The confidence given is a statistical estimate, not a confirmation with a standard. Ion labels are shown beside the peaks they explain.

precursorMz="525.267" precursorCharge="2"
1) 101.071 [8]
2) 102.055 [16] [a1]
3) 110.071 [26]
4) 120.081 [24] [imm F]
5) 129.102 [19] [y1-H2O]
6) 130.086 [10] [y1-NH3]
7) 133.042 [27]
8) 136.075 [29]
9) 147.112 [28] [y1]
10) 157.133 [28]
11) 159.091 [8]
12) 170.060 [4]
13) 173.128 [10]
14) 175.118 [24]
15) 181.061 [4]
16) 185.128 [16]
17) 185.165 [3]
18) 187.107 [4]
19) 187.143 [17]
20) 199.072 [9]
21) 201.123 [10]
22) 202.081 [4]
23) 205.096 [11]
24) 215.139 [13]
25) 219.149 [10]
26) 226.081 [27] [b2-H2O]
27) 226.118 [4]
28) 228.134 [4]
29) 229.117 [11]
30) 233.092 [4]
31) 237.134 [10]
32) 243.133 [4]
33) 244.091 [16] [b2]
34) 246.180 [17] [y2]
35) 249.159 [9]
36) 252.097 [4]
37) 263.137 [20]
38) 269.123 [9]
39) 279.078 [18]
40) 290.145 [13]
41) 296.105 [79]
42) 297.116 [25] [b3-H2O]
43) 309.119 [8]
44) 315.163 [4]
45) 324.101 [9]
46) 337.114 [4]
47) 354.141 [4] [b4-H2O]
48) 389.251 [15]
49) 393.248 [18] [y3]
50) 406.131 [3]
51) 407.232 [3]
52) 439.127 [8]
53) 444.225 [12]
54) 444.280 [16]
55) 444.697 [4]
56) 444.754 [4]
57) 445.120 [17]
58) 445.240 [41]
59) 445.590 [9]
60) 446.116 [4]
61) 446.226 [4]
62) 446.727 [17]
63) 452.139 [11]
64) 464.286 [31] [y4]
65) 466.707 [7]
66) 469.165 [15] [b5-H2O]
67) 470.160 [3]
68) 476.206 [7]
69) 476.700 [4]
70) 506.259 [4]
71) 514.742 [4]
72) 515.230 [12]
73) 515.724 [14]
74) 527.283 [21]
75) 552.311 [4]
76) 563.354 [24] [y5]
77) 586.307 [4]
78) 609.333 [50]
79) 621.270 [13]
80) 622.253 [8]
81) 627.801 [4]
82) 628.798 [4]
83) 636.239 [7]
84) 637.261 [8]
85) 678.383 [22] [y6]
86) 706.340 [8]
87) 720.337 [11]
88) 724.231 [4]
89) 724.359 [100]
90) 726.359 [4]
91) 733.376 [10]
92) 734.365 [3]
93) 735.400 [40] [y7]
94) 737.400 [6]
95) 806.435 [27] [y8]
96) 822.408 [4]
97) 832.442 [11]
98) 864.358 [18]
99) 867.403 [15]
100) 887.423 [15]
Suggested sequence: ENAGDVAFVK, 0.99
PTMs: none | Elemental formula: C46H72N12O16 | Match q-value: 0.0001 | Observed mass: 1048.519 Da | Termini: one end was not made by the enzyme | Residues whose order the peaks leave open: E1-N2

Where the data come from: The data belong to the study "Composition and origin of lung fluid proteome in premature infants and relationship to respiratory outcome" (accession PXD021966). The sample analysed here came from Homo sapiens. Sample details: material: tracheal aspirate; clinical group: intubated premature infant with lung injury. The protein sample was treated with trypsin for digestion. Spectra from Q Exactive, fragmentation method HCD.